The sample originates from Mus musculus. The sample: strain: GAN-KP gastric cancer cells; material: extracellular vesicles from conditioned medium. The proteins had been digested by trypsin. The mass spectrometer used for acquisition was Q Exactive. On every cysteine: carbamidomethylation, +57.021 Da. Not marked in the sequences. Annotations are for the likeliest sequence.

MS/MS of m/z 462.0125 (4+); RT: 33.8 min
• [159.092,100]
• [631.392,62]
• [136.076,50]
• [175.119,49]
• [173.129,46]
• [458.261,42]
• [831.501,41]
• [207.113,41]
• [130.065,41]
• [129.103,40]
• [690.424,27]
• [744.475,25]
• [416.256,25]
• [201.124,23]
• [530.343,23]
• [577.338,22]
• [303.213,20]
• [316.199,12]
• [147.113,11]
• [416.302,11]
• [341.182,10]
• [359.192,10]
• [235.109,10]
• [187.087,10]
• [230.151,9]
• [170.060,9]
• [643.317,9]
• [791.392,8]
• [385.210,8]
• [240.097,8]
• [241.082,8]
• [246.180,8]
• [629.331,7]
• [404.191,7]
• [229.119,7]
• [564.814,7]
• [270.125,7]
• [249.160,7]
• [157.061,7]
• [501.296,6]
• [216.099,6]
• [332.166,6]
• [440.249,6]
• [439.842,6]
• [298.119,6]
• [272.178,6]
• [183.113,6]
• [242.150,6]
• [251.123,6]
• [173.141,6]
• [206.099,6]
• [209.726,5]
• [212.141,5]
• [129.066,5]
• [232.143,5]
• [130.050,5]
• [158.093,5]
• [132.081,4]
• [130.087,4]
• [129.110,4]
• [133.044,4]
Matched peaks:
158.09 → y(1)-17
159.09 → imm(W)
173.13 → int(SL-28)
175.12 → y(1)
183.11 → int(SL-18)
201.12 → int(SL)
212.14 → b(2)-18
216.10 → int(TN)
229.12 → int(EV)
230.15 → b(2)
242.15 → int(IQ)
303.21 → y(2)
316.20 → y(5)(2+)
341.18 → b(3)-18
359.19 → b(3)
416.26 → y(7)(2+)
416.30 → y(3)
440.25 → b(4)-18
458.26 → b(4)
530.34 → y(4)
564.81 → y(9)-18(2+)
629.33 → y(10)-17(2+)
631.39 → y(5)
744.48 → y(6)
831.50 → y(7)
What it could be: {"TKEVIQEWSLTNIKR": "99%"}
Modifications: none | Elemental formula: C82H137N23O25 | Precursor mass error: +2.9 ppm | Cleavages seen: 10 of 14 | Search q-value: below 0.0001 | Protein match: Talin-1 (Tln1, P26039) | Species: Mus musculus